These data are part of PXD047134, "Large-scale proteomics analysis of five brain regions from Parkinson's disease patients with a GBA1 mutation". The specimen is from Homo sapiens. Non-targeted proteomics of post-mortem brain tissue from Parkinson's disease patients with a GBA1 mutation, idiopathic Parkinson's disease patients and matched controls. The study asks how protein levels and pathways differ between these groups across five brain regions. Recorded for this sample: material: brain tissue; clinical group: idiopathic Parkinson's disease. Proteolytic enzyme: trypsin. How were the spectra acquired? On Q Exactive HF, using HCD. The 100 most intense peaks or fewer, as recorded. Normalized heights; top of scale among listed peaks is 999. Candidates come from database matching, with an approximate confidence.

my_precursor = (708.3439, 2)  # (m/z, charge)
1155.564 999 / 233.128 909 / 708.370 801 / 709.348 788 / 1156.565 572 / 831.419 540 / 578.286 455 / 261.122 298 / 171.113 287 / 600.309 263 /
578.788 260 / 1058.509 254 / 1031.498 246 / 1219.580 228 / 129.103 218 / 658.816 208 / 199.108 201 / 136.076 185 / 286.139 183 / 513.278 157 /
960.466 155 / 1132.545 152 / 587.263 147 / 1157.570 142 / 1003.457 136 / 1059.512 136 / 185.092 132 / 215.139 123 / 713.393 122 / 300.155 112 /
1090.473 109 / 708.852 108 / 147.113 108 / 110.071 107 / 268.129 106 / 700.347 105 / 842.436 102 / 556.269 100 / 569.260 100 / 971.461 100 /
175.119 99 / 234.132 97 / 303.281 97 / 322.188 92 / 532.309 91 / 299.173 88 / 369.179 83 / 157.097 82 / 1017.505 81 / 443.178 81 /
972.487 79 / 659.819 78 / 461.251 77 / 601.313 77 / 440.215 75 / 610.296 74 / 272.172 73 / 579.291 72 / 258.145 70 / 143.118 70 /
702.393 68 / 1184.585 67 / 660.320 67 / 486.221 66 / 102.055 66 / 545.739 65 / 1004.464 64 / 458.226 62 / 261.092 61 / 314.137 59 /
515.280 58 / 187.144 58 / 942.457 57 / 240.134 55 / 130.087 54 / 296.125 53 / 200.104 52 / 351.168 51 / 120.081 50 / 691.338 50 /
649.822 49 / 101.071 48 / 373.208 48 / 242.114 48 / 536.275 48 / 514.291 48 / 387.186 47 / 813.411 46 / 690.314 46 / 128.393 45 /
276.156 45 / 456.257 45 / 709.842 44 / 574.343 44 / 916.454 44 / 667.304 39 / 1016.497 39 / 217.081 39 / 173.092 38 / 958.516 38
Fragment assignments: 175.119 is y1 +R, 272.172 is y2 +P, 456.257 is y4 +PS, 513.278 is y5 +G, 600.309 is y6 +S, 713.393 is y7 +L, 842.436 is y8 +E, 1058.509 is y10 +SE, 1155.564 is y11 +P, 578.286 is y11^2+, 261.122 is b2 +PY, 233.128 is a2, 240.134 is internal LSG-18, 242.114 is internal SGP, 258.145 is internal LSG, 296.125 is internal PSE-18, 314.137 is internal PSE, 387.186 is internal ELSG, 443.178 is internal PSEE, 102.055 is Imm-E, 136.076 is Imm-Y, 234.132 is a2 isotope, 578.788 is y11^2+ isotope, 579.291 is y11^2+ 2nd isotope, 601.313 is y6 isotope, 1059.512 is y10 isotope, 1156.565 is y11 isotope, 1157.570 is y11 2nd isotope
Proposed peptides:
1) PYPSEELSGPSPR [99%]
Theoretical neutral mass: 1414.6729 Da
Explained intensity: 41%
Source protein: Apical junction component 1 homolog (AJM1, C9J069)
Protein positions: 309-321
Organism: Homo sapiens